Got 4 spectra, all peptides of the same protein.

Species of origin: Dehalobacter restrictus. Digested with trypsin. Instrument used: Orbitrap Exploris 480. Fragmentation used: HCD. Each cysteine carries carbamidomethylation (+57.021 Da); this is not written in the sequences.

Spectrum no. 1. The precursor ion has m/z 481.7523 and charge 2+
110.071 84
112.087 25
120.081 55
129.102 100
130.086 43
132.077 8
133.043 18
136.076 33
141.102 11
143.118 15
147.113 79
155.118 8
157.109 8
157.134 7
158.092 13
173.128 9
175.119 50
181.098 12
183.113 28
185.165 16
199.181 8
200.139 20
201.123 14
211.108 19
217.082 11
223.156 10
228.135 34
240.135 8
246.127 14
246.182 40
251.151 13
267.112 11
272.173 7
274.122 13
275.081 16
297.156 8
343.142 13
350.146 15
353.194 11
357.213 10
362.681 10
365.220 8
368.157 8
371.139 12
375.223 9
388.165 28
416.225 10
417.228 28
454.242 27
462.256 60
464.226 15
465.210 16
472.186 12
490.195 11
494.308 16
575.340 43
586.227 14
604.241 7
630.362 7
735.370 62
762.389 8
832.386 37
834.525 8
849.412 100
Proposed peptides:
- INCLSEVK	0.99
Labelled peaks: 129.102 -> y1-18, 130.086 -> y1-17, 133.043 -> imm(C(cam)), 147.113 -> y1, 173.128 -> int LS-28, 183.113 -> int LS-18, 200.139 -> a2, 201.123 -> int LS, 211.108 -> b2-17, 217.082 -> int SE, 228.135 -> b2, 246.127 -> int CL-28, 246.182 -> y2, 274.122 -> int CL, 275.081 -> int NC, 357.213 -> y3-18, 371.139 -> b3-17, 375.223 -> y3, 388.165 -> b3, 462.256 -> y4, 490.195 -> int CLSE, 575.340 -> y5, 735.370 -> y6, 832.386 -> y7-17, 849.412 -> y7

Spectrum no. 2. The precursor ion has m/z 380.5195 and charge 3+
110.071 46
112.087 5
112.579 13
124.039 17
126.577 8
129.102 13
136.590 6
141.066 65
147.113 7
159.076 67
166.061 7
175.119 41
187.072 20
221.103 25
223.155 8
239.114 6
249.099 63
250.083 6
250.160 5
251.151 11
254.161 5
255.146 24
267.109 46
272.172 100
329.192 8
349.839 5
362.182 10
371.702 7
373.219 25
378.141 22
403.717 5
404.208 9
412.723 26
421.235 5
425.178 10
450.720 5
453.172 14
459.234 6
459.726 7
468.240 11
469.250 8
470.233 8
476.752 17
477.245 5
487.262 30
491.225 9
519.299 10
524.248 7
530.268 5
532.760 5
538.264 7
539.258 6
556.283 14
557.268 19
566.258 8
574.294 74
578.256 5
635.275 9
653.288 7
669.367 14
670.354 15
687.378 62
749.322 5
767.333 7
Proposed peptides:
- GEEHLSNTPR	0.99
Labelled peaks: 110.071 -> imm(H), 112.087 -> imm(R-17), 136.590 -> y2^2+, 159.076 -> a2, 175.119 -> y1, 187.072 -> b2, 223.155 -> int HL-28, 239.114 -> int EH-28, 249.099 -> int EH-18, 251.151 -> int HL, 254.161 -> y2-18, 255.146 -> y2-17, 267.109 -> int EH, 272.172 -> y2, 373.219 -> y3, 403.717 -> y7-18^2+, 404.208 -> y7-17^2+, 412.723 -> y7^2+, 425.178 -> a4, 453.172 -> b4, 468.240 -> y8-18^2+, 469.250 -> y4-18, 470.233 -> y4-17, 477.245 -> y8^2+, 487.262 -> y4, 532.760 -> y9-18^2+, 538.264 -> a5, 556.283 -> y5-18, 557.268 -> y5-17, 566.258 -> b5, 574.294 -> y5, 635.275 -> b6-18, 653.288 -> b6, 669.367 -> y6-18, 670.354 -> y6-17, 687.378 -> y6, 749.322 -> b7-18, 767.333 -> b7

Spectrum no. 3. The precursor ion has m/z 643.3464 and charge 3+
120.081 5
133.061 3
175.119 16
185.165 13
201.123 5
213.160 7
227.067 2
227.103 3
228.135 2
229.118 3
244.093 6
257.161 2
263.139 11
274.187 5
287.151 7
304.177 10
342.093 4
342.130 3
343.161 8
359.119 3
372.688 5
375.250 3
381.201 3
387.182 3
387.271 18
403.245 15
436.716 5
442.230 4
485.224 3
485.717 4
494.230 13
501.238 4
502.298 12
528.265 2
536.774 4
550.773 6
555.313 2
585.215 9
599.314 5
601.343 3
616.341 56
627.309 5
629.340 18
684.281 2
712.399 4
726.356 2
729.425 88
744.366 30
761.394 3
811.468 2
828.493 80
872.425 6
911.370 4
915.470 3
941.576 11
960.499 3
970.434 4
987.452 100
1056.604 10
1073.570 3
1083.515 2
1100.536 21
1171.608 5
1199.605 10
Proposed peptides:
- FRVPEDQDIVINDLVR	0.99
Labelled peaks: 120.081 -> imm(F), 175.119 -> y1, 185.165 -> int IV-28, 201.123 -> int DI-28, 213.160 -> int IV, 227.103 -> int PE, 228.135 -> int IN, 229.118 -> int DI, 244.093 -> int DQ, 257.161 -> y2-17, 274.187 -> y2, 287.151 -> b2-17, 304.177 -> b2, 342.130 -> int PED, 343.161 -> int IND, 359.119 -> int DQD, 372.688 -> b6^2+, 375.250 -> a3, 387.271 -> y3, 403.245 -> b3, 436.716 -> b7^2+, 442.230 -> int VIND, 485.224 -> b8-18^2+, 485.717 -> b8-17^2+, 494.230 -> b8^2+, 502.298 -> y4, 550.773 -> b9^2+, 585.215 -> int PEDQD, 599.314 -> y5-17, 601.343 -> a5, 616.341 -> y5, 629.340 -> b5, 712.399 -> y6-17, 726.356 -> b6-18, 729.425 -> y6, 744.366 -> b6, 811.468 -> y7-17, 828.493 -> y7, 872.425 -> b7, 941.576 -> y8, 970.434 -> b8-17, 987.452 -> b8, 1056.604 -> y9, 1083.515 -> b9-17, 1100.536 -> b9, 1171.608 -> a10, 1199.605 -> b10

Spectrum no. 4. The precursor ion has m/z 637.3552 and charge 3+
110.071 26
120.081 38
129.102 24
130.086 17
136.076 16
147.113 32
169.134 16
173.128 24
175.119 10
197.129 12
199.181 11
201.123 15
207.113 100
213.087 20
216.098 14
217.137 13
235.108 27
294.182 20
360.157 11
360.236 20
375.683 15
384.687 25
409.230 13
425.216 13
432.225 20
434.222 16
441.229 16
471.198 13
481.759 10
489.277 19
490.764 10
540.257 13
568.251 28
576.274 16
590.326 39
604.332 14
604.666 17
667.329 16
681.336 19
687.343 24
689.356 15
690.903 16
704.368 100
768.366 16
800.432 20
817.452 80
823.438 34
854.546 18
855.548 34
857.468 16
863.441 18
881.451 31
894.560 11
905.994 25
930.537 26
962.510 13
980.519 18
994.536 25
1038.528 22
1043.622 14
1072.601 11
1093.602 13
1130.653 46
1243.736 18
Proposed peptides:
- VPDFAHISLILNTEGRK	0.99
Labelled peaks: 110.071 -> imm(H), 120.081 -> imm(F), 129.102 -> y1-18, 130.086 -> y1-17, 147.113 -> y1, 169.134 -> a2, 173.128 -> int IS-28, 197.129 -> b2, 201.123 -> int IS, 213.087 -> int PD, 216.098 -> int NT, 360.157 -> int PDF, 360.236 -> y3, 409.230 -> y7^2+, 425.216 -> b8-18^2+, 434.222 -> b8^2+, 471.198 -> int DFAH, 481.759 -> b9-18^2+, 489.277 -> y4, 490.764 -> b9^2+, 568.251 -> int PDFAH, 590.326 -> y5, 604.332 -> y16^3+, 604.666 -> y16^3+ M+1, 681.336 -> int PDFAHI, 687.343 -> y6-17, 690.903 -> y12^2+, 704.368 -> y6, 800.432 -> y7-17, 817.452 -> y7, 857.468 -> y15^2+, 905.994 -> y16^2+, 930.537 -> y8, 962.510 -> b9-18, 980.519 -> b9, 1043.622 -> y9, 1093.602 -> b10, 1130.653 -> y10, 1243.736 -> y11

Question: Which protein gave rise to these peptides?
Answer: Glutamate--tRNA ligase (gltX, A0A857DG48).

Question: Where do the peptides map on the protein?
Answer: FRVPEDQDIVINDLVR (155-170), GEEHLSNTPR (213-222), VPDFAHISLILNTEGRK (234-250), INCLSEVK (370-377).

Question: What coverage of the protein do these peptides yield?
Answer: The peptides cover 51 of the 485 residues, i.e. 11%.